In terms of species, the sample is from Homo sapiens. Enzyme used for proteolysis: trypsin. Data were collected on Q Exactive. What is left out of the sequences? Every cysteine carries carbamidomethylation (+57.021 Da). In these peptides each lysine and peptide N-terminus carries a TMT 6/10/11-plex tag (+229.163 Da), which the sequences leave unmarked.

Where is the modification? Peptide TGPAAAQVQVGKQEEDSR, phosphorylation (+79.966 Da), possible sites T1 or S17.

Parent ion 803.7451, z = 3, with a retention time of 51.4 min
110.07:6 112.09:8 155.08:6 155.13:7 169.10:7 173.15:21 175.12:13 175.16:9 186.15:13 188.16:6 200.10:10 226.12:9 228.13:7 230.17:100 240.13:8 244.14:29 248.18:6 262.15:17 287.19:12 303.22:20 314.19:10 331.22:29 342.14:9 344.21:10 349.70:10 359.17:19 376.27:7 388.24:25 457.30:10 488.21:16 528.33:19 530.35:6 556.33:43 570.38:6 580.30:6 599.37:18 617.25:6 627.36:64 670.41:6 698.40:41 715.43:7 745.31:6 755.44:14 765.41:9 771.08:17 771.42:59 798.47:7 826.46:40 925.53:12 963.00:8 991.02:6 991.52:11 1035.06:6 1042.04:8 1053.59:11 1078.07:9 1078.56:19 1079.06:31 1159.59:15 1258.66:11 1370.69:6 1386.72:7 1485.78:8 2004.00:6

S17 bears the modification, and the peptide is TGPAAAQVQVGKQEEDS(+79.97)R. Judged by b4 at 556.33, b5 at 627.36 and b6 at 698.40, the fit is to S17 and not to T1.

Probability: 0.99
Fragment assignments: 112.09 is immonium R-17 | 155.08 is int(GP) | 169.10 is int(PA) | 175.12 is y1 | 200.10 is int(AQ) | 226.12 is int(GPA) | 228.13 is int(QV) | 230.17 is tag ion | 240.13 is int(PAA) | 244.14 is y2-98 | 303.22 is a1 | 331.22 is b1 | 359.17 is y3-98 | 388.24 is b2 | 457.30 is a3 | 488.21 is y4-98 | 528.33 is a4 | 556.33 is b4 | 580.30 is y8-98(2+) | 599.37 is a5 | 617.25 is y5-98 | 627.36 is b5 | 670.41 is a6 | 698.40 is b6 | 745.31 is y6-98 | 771.08 is precursor-98(3+) | 798.47 is a7 | 826.46 is b7 | 925.53 is b8 | 991.02 is y17-98(2+) | 991.52 is y17-98(2+) 13C | 1053.59 is b9 | 1159.59 is y8-98 | 1258.66 is y9-98 | 1386.72 is y10-98 | 1485.78 is y11-98